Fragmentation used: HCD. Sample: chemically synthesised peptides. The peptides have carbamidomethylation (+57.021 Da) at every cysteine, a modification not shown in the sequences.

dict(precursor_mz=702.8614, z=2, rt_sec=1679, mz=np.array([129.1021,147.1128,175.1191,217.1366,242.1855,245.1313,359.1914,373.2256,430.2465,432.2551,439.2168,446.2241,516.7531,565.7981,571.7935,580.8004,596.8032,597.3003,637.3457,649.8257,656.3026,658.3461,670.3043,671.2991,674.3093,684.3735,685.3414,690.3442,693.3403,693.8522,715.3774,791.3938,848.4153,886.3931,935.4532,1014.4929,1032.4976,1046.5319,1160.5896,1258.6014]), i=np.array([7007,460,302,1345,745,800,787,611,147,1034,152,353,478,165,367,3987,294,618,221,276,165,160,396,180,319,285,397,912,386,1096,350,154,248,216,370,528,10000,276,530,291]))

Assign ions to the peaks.
147.1128 y1 +K | 359.1914 y3 +PD | 446.2241 y4 +S | 690.3442 y6 +PF | 791.3938 y7 +T | 848.4153 y8 +G | 935.4532 y9 +S | 1032.4976 y10 +P | 516.7531 y10^2+ | 1160.5896 y11 +K | 580.8004 y11^2+ | 637.3457 y12^2+ +L | 245.1313 b2 +ML | 373.2256 b3 +K | 715.3774 b7 | 1046.5319 b10 +PFS | 1258.6014 b12 +PD | 129.1021 y1-18 | 1014.4929 y10-18 | 571.7935 y11-18^2+ | 597.3003 b6-17 | 217.1366 a2 | 693.8522 p-18^2+ | 242.1855 LK internal

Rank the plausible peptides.
MLKPSGTPFSPDK
Confidence: 0.99
Lower-ranked matches: none found

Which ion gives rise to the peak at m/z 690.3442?
Peak m/z 690.3442 -> y6: the last 6 residues (PFSPDK), charge 1+.